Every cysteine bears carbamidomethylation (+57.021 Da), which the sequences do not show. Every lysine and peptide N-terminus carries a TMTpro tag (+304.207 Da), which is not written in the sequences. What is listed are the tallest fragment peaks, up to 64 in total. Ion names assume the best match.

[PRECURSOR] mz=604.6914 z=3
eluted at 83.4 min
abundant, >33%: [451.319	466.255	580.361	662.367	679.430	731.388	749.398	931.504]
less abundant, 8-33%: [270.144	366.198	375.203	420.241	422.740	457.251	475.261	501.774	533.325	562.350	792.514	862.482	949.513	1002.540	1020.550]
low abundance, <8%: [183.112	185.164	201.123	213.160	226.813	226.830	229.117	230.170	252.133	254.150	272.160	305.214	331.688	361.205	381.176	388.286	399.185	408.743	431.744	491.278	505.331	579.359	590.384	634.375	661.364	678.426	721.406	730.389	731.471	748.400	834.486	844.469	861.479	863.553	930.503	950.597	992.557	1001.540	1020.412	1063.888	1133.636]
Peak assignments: 451.319 is y1 +K, 580.361 is y2 +E, 679.430 is y3 +V, 792.514 is y4 +L, 863.553 is y5 +A, 420.241 is b1 +D, 533.325 is b2 +I, 662.367 is b3 +E, 749.398 is b4 +S, 862.482 is b5 +L, 949.513 is b6 +S, 1020.550 is b7 +A, 1133.636 is b8 +L, 562.350 is y2-H2O, 731.388 is b4-H2O, 844.469 is b5-H2O, 931.504 is b6-H2O, 1002.540 is b7-H2O, 505.331 is a2, 634.375 is a3, 721.406 is a4, 834.486 is a5, 992.557 is a7, 183.112 is internal SL-H2O, 185.164 is internal LV-CO, 201.123 is internal SL, 213.160 is internal LV, 229.117 is internal VE, 254.150 is internal LSA-H2O, 272.160 is internal LSA, 305.214 is tag ion
Ranking:
#1 DIESLSALVEK: high
Monoisotopic mass: 1811.0537 Da
Error: -0.7 ppm
Matched intensity: 73%
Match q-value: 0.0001
Species: Bdellovibrio bacteriovorus
Precursor neutral mass: 1811.052 Da
Order taken from the database: none

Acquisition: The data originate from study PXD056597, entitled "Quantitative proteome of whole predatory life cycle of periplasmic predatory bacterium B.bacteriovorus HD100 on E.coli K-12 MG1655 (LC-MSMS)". The sample material stems from Bdellovibrio bacteriovorus HD100. Conditions of this sample: strain: HD100 and K-12 MG1655; material: cell pellet; genotype: wild type; medium: Ca/HEPES buffer. Digest: trypsin. Mass spectrometer: Orbitrap Fusion Lumos.